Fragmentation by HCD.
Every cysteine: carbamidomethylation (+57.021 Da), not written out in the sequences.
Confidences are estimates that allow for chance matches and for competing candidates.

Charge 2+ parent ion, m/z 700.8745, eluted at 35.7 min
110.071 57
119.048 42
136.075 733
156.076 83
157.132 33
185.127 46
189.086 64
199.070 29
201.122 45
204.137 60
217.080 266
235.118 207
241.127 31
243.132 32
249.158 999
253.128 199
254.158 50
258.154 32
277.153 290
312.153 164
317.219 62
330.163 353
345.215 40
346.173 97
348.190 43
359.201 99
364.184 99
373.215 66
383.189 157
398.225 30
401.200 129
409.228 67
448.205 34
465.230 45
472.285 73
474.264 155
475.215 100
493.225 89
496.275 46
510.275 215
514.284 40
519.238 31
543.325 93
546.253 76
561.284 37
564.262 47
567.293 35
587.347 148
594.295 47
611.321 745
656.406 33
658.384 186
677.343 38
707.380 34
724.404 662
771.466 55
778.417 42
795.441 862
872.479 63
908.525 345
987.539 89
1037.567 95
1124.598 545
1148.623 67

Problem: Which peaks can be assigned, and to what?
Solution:
  110.071 imm(H)
  136.075 imm(Y)
  156.076 y1+
  157.132 internal LA-CO
  185.127 internal LA
  189.086 internal SE-CO
  199.070 internal SE-H2O
  201.122 internal IS
  217.080 internal SE
  235.118 y2-H2O+
  243.132 internal EL
  249.158 a2+
  253.128 y2+
  254.158 internal RP
  258.154 internal TR
  277.153 b2+
  312.153 internal ISE-H2O
  330.163 internal ISE
  346.173 b3-H2O+
  359.201 internal TTR
  364.184 b3+
  398.225 y7++
  401.200 internal SELA
  409.228 y3+
  465.230 a4+
  472.285 internal ITTR
  475.215 b4-H2O+
  493.225 b4+
  510.275 y4+
  594.295 y5-NH3+
  611.321 y5+
  677.343 b6+
  707.380 y6-NH3+
  724.404 y6+
  778.417 y7-NH3+
  795.441 y7+
  908.525 y8+
  1037.567 y9+
  1124.598 y10+
  1148.623 b10+

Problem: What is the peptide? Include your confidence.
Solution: YISELAITTRPH 0.99

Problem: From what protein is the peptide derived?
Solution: Ubiquitin carboxyl-terminal hydrolase 9X (USP9X, Q93008), residues 1968 to 1979.

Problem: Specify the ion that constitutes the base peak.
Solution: The peak at m/z 249.158 belongs to a2+, i.e. the first 2 residues (YI), charge 1+, minus CO.

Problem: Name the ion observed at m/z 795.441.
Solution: m/z 795.441 = y7+; the last 7 residues (AITTRPH), charge 1+.